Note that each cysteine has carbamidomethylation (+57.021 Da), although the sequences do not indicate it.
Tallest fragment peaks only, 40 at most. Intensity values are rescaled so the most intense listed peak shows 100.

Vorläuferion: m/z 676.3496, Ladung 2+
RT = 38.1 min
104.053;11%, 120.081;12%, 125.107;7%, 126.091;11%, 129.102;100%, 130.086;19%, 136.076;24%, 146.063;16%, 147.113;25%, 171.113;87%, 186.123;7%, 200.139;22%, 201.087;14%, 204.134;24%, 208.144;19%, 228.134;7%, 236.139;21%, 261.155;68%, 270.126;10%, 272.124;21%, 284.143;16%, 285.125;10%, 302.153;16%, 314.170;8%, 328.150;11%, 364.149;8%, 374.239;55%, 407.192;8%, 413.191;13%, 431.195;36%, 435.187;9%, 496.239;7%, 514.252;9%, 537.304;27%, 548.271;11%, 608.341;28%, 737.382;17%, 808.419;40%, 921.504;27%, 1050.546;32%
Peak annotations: [(147.113, "y(1)+ +K"), (204.134, "y(2)+ +G"), (261.155, "y(3)+ +G"), (374.239, "y(4)+ +L"), (537.304, "y(5)+ +Y"), (608.341, "y(6)+ +A"), (737.382, "y(7)+ +E"), (808.419, "y(8)+ +A"), (921.504, "y(9)+ +I"), (1050.546, "y(10)+ +E"), (302.153, "b(2)+ +[Acetyl]-MK"), (431.195, "b(3)+ +E"), (129.102, "y(1)-H2O+"), (130.086, "y(1)-NH3+"), (186.123, "y(2)-H2O+"), (284.143, "b(2)-H2O+"), (285.125, "b(2)-NH3+"), (146.063, "a(1)+"), (171.113, "internal-LG"), (201.087, "internal-AE"), (228.134, "internal-LGG"), (272.124, "internal-AEA"), (314.170, "internal-EIA"), (364.149, "internal-EAY"), (435.187, "internal-AEAY"), (104.053, "immonium M"), (136.076, "immonium Y")]
Putative IDs: {"[Acetyl]-MKEIAEAYLGGK": "secure, 99%"}
Formula: C60H98N14O19S; Precursor mass error: -0.5 ppm; Matched intensity: 83%; Cleavages seen: 10 of 11; Measured neutral mass: 1350.685 Da; Order not shown by the fragments: M1-K2

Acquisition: Sample source (organism): Homo sapiens. Experimental condition: material: ejaculated spermatozoa. Digested with trypsin. Fragmentation was done with HCD.